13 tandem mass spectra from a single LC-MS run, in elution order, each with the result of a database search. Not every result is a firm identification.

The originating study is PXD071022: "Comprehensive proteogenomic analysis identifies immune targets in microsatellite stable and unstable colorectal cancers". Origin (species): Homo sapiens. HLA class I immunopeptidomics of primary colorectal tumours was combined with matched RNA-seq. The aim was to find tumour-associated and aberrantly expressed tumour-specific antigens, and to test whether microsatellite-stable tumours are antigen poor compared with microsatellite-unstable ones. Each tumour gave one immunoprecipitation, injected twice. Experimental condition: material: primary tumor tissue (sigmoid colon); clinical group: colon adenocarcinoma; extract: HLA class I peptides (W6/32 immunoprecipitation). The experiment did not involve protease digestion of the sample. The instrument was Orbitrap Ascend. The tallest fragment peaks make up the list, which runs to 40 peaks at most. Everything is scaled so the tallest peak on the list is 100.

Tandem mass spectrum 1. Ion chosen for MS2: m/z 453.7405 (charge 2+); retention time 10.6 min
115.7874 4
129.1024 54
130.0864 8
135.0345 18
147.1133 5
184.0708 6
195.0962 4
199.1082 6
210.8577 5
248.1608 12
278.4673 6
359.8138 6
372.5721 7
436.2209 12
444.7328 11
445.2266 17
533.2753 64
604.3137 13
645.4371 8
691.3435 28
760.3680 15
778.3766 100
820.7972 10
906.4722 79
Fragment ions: y1-H2O (129.10) | y1-NH3 (130.09) | y1 (147.11) | b2-NH3 (199.11) | y2 (248.16) | y4 (436.22) | prec-H2O 2+ (444.73) | prec-NH3 2+ (445.23) | y5 (533.28) | y6 (604.31) | y7 (691.34) | b8 (760.37) | y8 (778.38) | prec (906.47)
Match: KSSAPGMTK
Estimated probability: 0.99
Could also be: -

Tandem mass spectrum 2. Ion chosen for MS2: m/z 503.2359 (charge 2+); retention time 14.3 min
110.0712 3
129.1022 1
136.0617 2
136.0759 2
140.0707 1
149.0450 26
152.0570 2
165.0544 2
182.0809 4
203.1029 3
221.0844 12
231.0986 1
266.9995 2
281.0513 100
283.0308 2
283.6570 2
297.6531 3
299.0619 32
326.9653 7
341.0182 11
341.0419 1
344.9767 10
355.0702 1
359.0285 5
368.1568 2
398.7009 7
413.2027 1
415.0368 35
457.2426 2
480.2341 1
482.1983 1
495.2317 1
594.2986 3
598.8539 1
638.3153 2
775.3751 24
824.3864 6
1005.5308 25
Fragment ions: imm. H (110.07) | imm. Y (136.08) | y1 (182.08) | a2 (203.10) | b2 (231.10) | b3 (368.16) | b5 (482.20) | y6 (638.32) | y7 (775.38) | b8 (824.39)
Match: TEHGGKDVY
Estimated probability: 0.90
Could also be: -

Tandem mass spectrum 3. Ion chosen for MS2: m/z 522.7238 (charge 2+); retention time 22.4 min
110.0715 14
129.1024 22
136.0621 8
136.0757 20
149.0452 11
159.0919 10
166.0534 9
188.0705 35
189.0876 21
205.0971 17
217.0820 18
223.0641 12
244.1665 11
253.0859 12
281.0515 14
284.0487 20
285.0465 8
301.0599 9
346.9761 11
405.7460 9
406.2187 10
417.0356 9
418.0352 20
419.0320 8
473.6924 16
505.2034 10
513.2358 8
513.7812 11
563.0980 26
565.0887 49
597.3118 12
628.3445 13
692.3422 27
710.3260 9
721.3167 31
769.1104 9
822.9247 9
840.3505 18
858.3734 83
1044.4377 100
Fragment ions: imm. H (110.07) | imm. W (159.09) | y1 (205.10) | y6 (721.32) | b8 (840.35) | y7 (858.37) | prec (1044.44)
Match: GEHGSKDEW
Estimated probability: 0.90
Could also be: -

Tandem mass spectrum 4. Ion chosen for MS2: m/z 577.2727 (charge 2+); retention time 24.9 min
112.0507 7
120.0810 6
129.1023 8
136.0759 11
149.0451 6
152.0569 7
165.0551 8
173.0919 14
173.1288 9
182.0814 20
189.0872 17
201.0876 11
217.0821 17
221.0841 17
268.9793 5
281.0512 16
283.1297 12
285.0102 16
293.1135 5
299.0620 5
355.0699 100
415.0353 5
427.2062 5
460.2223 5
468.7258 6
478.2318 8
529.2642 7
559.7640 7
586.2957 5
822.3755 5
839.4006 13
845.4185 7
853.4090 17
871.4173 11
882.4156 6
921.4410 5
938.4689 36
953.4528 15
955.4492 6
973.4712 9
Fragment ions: imm. Y (136.08) | a2 (173.09) | y1 (182.08) | b2 (201.09) | y2 (283.13) | b9-H2O 2+ (427.21) | b5 (529.26) | b9-H2O (853.41) | b9 (871.42) | y8 (882.42) | y9 (953.45)
Match: AEAKESGPTTY
Estimated probability: 0.99
Could also be: -
Looks chimeric with: SEVNRTGTQY (2+, m/z 577.78): b2 (217.08) | b5 (586.30) | y7 (839.40) | b8 (845.42) | y8 (938.47) | b9 (973.47)

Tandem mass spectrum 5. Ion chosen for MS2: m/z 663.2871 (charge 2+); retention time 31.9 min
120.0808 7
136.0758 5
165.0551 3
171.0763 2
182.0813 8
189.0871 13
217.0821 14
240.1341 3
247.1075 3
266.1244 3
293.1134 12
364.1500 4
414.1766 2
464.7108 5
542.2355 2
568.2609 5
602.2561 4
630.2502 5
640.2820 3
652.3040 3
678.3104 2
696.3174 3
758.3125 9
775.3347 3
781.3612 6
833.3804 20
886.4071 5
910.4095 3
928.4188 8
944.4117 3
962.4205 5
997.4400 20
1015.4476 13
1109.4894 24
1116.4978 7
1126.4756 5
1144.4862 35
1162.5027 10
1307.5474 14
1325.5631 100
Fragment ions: imm. F (120.08) | imm. Y (136.08) | y1 (182.08) | a2 (189.09) | b2 (217.08) | int(HQ) (266.12) | y2-H2O (293.11) | b3 (364.15) | int(FEH) (414.18) | int(FEHQ) (542.24) | y4 (568.26) | a5 (602.26) | b5 (630.25) | y5-H2O (678.31) | y5 (696.32) | b6 (758.31) | y6 (833.38) | b7 (886.41) | y7-H2O (944.41) | y7 (962.42) | b8-H2O (997.44) | b8 (1015.45) | y8 (1109.49) | a9 (1116.50) | b9-H2O (1126.48) | b9 (1144.49) | prec (1325.56)
Match: SEFEHQKEEY
Estimated probability: 0.99
Could also be: -

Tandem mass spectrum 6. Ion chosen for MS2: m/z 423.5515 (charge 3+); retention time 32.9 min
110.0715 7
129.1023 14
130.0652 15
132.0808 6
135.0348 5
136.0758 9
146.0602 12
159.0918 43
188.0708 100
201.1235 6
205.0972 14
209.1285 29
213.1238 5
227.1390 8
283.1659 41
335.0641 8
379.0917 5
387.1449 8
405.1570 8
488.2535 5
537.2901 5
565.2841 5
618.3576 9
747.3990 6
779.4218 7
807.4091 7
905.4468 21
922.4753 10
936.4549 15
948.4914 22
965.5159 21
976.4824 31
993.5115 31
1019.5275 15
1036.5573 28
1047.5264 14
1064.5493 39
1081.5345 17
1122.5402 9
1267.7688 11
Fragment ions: imm. H (110.07) | imm. W (159.09) | y1 (205.10) | b8-H2O 2+ (488.25) | b7-NH3 (905.45) | b7 (922.48) | a8 (965.52) | b8-NH3 (976.48) | b8 (993.51) | a9 (1036.56) | b9-NH3 (1047.53) | b9 (1064.55) | y9-H2O (1122.54)
Match: KELEHREAAW
Estimated probability: 0.90
Could also be: -

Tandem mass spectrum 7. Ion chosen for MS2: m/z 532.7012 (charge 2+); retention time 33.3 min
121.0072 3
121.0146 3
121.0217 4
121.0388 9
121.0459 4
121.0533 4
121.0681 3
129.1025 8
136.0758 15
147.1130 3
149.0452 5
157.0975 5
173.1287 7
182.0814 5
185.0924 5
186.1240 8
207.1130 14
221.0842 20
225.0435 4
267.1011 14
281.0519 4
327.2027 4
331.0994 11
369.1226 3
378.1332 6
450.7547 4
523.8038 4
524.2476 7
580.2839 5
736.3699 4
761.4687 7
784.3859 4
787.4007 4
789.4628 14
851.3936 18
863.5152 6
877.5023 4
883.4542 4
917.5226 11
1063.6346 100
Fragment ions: imm. Y (136.08) | a2 (207.11) | y2 (267.10) | y3-H2O (378.13)
Match: AYDSTMETM(ox)
Estimated probability: 0.60
Could also be: -

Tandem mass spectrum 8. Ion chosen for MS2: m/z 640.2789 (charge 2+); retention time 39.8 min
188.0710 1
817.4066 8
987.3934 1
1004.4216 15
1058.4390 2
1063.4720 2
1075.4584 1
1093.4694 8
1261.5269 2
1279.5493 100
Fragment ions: y6 (817.41) | b8-NH3 (987.39) | b8 (1004.42) | b9-NH3 (1058.44) | y8 (1063.47) | b9 (1075.46) | prec (1279.55)
Match: SEMDRRNDAW
Estimated probability: 0.90
Could also be: -

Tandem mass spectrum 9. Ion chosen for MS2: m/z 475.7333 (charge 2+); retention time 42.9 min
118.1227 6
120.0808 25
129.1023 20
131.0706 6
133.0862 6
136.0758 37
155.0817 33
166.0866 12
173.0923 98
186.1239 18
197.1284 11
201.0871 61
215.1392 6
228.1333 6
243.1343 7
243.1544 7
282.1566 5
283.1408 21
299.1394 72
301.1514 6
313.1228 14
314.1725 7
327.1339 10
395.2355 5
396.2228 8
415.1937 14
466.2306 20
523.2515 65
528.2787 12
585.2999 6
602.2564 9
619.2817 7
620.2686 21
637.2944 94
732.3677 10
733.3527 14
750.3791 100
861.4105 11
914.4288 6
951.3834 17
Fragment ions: imm. F (120.08) | y1 (166.09) | a2 (173.09) | int(GK) (186.12) | b2 (201.09) | int(EL-CO) (215.14) | int(LN) (228.13) | int(EL) (243.13) | int(GKD) (301.15) | b3 (314.17) | int(NGKD) (415.19) | y4 (466.23) | y5 (523.25) | y6-H2O (619.28) | y6-NH3 (620.27) | y6 (637.29) | y7-H2O (732.37) | y7-NH3 (733.35) | y7 (750.38) | y8-H2O (861.41)
Match: AELNGKDGF
Estimated probability: 0.99
Could also be: -

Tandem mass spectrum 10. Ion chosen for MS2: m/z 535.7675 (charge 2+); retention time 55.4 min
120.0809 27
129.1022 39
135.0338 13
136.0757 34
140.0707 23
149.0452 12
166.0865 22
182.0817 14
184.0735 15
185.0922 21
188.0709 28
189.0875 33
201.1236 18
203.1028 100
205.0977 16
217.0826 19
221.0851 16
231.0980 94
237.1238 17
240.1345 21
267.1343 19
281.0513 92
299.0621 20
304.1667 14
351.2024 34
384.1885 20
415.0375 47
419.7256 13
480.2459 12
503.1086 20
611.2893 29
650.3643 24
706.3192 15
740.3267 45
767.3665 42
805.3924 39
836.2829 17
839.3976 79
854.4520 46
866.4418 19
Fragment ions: a2 (189.09) | y1 (205.10) | b2 (217.08) | y2 (304.17) | b7 2+ (384.19) | b7 (767.37) | y7 (854.45) | b8 (866.44)
Match: SEDGKIHVW
Estimated probability: 0.90
Could also be: -
Looks chimeric with: TEVEMEKGF (2+, m/z 535.25): y1 (166.09) | b2 (231.10) | y3 (351.20) | y4 (480.25) | y5 (611.29) | y6 (740.33) | y7 (839.40)

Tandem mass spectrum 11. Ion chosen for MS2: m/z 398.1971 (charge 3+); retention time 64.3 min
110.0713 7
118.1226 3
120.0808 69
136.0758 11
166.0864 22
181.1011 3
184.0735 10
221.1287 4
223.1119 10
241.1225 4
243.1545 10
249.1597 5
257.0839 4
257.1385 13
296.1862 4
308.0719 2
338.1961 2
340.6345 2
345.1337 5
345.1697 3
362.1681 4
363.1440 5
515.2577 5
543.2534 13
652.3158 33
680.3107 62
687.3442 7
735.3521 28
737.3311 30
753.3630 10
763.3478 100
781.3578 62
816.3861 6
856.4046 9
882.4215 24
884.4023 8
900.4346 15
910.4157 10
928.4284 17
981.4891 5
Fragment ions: imm. H (110.07) | imm. F (120.08) | y1 (166.09) | a4 (515.26) | b4 (543.25) | a5 (652.32) | b5 (680.31) | a6 (753.36) | b6-H2O (763.35) | b6 (781.36) | a7 (900.43) | b7-H2O (910.42) | b7 (928.43)
Match: REQEHTFVF
Estimated probability: 0.99
Could also be: -

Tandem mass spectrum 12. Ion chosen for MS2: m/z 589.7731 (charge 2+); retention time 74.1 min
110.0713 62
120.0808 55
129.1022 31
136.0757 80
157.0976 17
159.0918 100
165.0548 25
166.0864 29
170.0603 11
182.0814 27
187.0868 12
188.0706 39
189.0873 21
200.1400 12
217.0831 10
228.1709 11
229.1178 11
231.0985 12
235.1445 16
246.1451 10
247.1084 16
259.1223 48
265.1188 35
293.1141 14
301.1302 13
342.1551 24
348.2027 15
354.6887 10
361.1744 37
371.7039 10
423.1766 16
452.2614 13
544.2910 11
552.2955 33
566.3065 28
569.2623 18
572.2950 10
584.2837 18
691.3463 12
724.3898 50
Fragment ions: imm. H (110.07) | imm. W (159.09) | y1-H2O (187.09) | a2 (189.09) | b2 (217.08) | y2 (342.16) | int(HPI) (348.20) | y4 (552.30)
Match: SEWSHPIHW
Estimated probability: 0.90
Could also be: -

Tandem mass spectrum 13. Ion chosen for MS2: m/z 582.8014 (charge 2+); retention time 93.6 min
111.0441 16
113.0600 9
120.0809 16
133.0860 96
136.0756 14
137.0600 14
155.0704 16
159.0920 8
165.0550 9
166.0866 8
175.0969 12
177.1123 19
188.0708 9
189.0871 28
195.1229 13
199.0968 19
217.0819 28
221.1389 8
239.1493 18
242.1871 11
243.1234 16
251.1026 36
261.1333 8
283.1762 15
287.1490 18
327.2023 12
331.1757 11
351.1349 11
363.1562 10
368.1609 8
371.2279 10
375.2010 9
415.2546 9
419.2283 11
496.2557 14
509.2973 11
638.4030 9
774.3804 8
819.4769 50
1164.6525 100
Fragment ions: imm. Y (136.08) | imm. W (159.09) | a2 (189.09) | b2 (217.08) | y2 (368.16) | y3 (496.26) | int(PILKW) (638.40) | y6 (819.48)
Match: SEEPILKWY
Estimated probability: 0.99
Could also be: -